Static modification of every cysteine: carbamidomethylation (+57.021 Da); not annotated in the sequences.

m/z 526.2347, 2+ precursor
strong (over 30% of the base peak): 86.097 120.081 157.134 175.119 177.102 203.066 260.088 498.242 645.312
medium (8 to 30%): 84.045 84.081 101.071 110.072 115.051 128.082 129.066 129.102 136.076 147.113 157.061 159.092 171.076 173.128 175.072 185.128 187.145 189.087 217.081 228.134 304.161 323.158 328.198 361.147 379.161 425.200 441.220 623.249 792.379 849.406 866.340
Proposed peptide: SDGFFGHER (very strong, 99%)
Molecular formula: C46H62N14O15
Theoretical neutral mass: 1050.4519 Da
Bonds covered: 7 of 8
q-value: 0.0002
Species: Caenorhabditis elegans
Order not shown by the fragments: S1-D2
Fragment assignments: 84.045 immonium E-H2O, 110.072 immonium H, 120.081 immonium F, 175.072 a2, 175.119 y1, 203.066 b2, 260.088 b3, 304.161 y2, 323.158 y5++, 425.200 y7++, 441.220 y3, 498.242 y4, 645.312 y5, 792.379 y6, 849.406 y7

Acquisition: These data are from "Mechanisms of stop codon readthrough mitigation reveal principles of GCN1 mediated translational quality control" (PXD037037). Organisms in this study: Caenorhabditis elegans and Homo sapiens. Protein digestion was performed with trypsin. Which instrument and fragmentation? Q Exactive HF and HCD.